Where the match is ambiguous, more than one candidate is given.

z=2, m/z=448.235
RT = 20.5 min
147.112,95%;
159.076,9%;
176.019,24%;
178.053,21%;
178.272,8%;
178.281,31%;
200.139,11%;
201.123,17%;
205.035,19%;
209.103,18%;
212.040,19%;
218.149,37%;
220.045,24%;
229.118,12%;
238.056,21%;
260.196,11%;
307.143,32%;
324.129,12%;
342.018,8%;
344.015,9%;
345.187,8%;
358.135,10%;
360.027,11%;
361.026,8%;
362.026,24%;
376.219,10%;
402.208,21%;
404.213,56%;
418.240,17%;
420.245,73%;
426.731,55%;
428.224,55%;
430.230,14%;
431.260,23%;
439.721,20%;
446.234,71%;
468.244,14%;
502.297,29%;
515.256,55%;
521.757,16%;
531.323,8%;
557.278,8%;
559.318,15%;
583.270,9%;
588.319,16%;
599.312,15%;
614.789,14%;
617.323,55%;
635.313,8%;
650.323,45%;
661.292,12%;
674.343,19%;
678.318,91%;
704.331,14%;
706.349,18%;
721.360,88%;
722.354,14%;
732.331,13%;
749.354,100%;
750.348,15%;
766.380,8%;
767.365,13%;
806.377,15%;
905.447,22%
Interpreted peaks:
  147.11 y_1 +K
  218.15 y_2 +A
  468.24 y_4 +SY
  583.27 y_5 +D
  428.22 b_3 +[+43.0058]-IRD
  515.26 b_4 +S
  678.32 b_5 +Y
  749.35 b_6 +A
  200.14 y_2-H2O
  201.12 y_2-NH3
  721.36 y_6-H2O
  661.29 b_5-NH3
  732.33 b_6-NH3
  650.32 a_5
  439.72 p-NH3^2+
Rank 1: [+43.0058]-IRDSYAK
Probability correct: 90%
Modifications: carbamylation on the N-terminus
Formula: C38H62N12O13
Backbone bonds with an ion: 5 of 6
Source protein: Hyaluronan mediated motility receptor (HMMR, O75330)
Organism: Homo sapiens
Observed mass: 894.455 Da

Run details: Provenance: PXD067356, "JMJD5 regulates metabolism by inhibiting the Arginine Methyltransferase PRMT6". The study's record names Homo sapiens and Mus musculus. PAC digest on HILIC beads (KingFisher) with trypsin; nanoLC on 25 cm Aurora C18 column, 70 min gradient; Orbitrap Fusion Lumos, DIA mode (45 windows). Sample details: genotype: JMJD5 catalytically dead mutant. For digestion, trypsin was used. Instrument and fragmentation method: Orbitrap Fusion Lumos, HCD.